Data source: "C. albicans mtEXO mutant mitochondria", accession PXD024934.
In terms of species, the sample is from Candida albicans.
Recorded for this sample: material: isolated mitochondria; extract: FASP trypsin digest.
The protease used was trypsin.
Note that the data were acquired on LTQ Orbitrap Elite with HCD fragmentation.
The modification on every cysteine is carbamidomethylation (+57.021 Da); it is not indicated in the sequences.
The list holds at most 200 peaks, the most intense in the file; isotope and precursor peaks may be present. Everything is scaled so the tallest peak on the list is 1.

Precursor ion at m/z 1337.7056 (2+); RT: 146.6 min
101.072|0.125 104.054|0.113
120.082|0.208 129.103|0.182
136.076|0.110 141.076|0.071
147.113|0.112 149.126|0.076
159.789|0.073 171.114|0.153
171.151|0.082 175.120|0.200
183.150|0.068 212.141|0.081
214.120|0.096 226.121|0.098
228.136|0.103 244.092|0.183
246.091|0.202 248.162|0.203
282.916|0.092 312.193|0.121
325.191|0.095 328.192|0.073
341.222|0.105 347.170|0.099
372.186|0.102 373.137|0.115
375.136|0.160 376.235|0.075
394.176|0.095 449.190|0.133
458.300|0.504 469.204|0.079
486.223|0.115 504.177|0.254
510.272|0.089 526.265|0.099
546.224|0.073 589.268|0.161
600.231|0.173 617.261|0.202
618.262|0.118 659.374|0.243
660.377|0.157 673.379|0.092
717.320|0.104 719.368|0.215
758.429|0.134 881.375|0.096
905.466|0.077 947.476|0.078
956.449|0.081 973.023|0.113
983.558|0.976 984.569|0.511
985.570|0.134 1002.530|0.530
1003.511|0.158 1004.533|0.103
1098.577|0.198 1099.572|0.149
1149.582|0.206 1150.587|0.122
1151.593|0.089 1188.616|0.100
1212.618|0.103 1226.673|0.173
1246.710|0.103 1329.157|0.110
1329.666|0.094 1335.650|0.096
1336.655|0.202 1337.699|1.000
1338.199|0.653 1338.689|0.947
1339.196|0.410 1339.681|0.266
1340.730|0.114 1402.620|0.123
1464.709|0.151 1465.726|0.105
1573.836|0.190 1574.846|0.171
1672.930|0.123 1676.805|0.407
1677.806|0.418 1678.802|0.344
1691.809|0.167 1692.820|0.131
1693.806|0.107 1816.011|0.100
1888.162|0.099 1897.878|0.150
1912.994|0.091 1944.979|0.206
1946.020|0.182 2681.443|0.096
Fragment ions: Q immonium = 101.07, M immonium = 104.05, F immonium = 120.08, y1-H2O+ = 129.10, y1+ = 147.11, int(VGG) = 214.12, b2+ = 246.09, y2+ = 248.16, int(PLT) = 312.19, int(PQV) = 325.19, int(NSAV) = 372.19, int(NEE) = 373.14, b3+ = 375.14, y4+ = 458.30, int(NEEL) = 486.22, b4+ = 504.18, int(PQVGGS) = 526.27, a5+ = 589.27, b5-NH3+ = 600.23, b5+ = 617.26, b5+ iso1 = 618.26, y7+ = 659.37, y7+ iso1 = 660.38, y8+ = 758.43, y19++ = 973.02, y10+ = 983.56, y10+ iso1 = 984.57, y10+ iso2 = 985.57, y11+ = 1098.58, y11+ iso1 = 1099.57, y12+ = 1226.67, parent-NH3++ = 1329.16, parent-NH3++ iso1 = 1329.67, b12+ = 1335.65, parent++ = 1337.70, parent++ iso1 = 1338.20, parent++ iso2 = 1338.69, parent++ iso3 = 1339.20, y15+ = 1573.84, y15+ iso1 = 1574.85, y16+ = 1672.93, b15+ = 1691.81, b15+ iso1 = 1692.82
Interpretation: MNEELINSAVSFLKDPQVGGSPLTK
Confidence: very likely
Alternative assignments: none
PTMs: none
Elemental formula: C117H192N30O39S
Backbone bonds with an ion: 16 of 24
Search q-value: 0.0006
Neutral mass: 2673.397 Da